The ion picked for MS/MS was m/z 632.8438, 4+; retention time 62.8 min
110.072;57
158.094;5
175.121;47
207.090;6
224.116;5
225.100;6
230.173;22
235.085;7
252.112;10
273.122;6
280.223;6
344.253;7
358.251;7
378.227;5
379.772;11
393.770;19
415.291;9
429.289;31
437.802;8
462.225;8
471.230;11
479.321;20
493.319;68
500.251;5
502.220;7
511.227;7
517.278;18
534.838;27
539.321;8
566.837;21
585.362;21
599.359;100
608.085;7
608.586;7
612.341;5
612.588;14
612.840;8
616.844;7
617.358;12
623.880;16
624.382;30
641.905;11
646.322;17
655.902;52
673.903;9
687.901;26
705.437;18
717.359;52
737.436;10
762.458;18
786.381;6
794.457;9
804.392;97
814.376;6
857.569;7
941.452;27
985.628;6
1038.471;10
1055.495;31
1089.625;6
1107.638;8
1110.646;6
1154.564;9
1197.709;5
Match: [TMT6plex]-K[TMT6plex]QAAQM[Oxidation]ELVNHSAENLDR (0.99)
Formula: C100[13C]8H180N30[15N]2O35S; Calculated mass: 2527.3219 Da; Precursor mass error: +9.6 ppm; From protein: Methyl-accepting chemotaxis sensory transducer (Dhaf_0686, B8FVW4); Position in protein: 394-411; Taxon: Desulfitobacterium hafniense; Residues whose order the peaks leave open: K1-Q2, E7-L8, N15-D17
Fragment ions:
110.072,immonium H
158.094,y1-NH3
175.121,y1
207.090,HS-H2O internal
224.116,NH-CO internal
225.100,HS internal
230.173,intact tag
252.112,NH internal
273.122,y2-NH3
358.251,b2++
393.770,b3++
429.289,b4++
462.225,y8-H2O++
471.230,y8++
493.319,b5++
500.251,y4-NH3
517.278,y4
566.837,b6++
616.844,precursor-CH4SO++++
646.322,y5
687.901,b8++
717.359,y6
737.436,b9++
786.381,y7-H2O
794.457,b10++
804.392,y7
857.569,b4
941.452,y8
985.628,b5
1038.471,y9-NH3
1055.495,y9
1154.564,y10
1197.709,b7-CH4SO

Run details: Derived from Desulfitobacterium hafniense DCB-2. Sample conditions: strain: DCB-2; material: cells; extract: OFF-Gel peptide fraction; fraction: 05. The proteins were cleaved with trypsin. Instrument: Orbitrap Fusion Lumos (fragmentation by HCD).